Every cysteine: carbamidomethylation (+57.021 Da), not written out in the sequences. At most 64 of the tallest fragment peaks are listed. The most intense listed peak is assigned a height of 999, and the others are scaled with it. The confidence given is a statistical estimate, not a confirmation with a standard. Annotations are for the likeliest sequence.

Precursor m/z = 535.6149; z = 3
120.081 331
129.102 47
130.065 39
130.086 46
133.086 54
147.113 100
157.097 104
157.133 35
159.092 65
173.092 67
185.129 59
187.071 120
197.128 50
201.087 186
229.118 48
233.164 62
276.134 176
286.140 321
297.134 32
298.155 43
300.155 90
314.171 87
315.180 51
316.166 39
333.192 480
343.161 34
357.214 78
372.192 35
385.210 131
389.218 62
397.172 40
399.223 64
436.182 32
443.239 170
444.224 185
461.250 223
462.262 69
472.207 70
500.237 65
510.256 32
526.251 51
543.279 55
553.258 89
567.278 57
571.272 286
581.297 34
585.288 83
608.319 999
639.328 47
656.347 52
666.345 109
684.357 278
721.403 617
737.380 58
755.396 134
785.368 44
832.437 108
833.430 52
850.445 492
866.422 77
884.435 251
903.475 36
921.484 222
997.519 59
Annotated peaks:
120.081	F immonium
129.102	a2
130.086	y1-17
147.113	y1
157.097	b2
157.133	internal LA-28
159.092	W immonium
173.092	internal AE-28
185.129	internal LA
187.071	internal GE
201.087	internal AE
229.118	internal EV
276.134	internal FQ
286.140	b3
300.155	internal GEL
314.171	internal ELA
315.180	y2-18
316.166	y2-17
333.192	y2
343.161	internal GEVG
357.214	a4
385.210	b4
389.218	internal LFQ
399.223	internal VGEL
443.239	y3-18
444.224	y3-17
461.250	y3
543.279	a6
553.258	b6-18
571.272	b6
608.319	y4
666.345	b7-18
684.357	b7
721.403	y5
737.380	b8-18
755.396	b8
832.437	y6-18
850.445	y6
866.422	b9-18
884.435	b9
903.475	y7-18
921.484	y7
997.519	b10
Potential peptides: {"VGEVGELAELFQWK": "99%"}
Modified residues: none
Elemental formula: C75H113N17O22
Mass error: -1.1 ppm
Explained intensity: 87%
Bond coverage: 11 of 13
Source protein: dCTP pyrophosphatase 1 (DCTPP1, Q9H773)
Observed mass: 1603.823 Da

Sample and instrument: The biological material was derived from Homo sapiens. Fragmentation was carried out by HCD.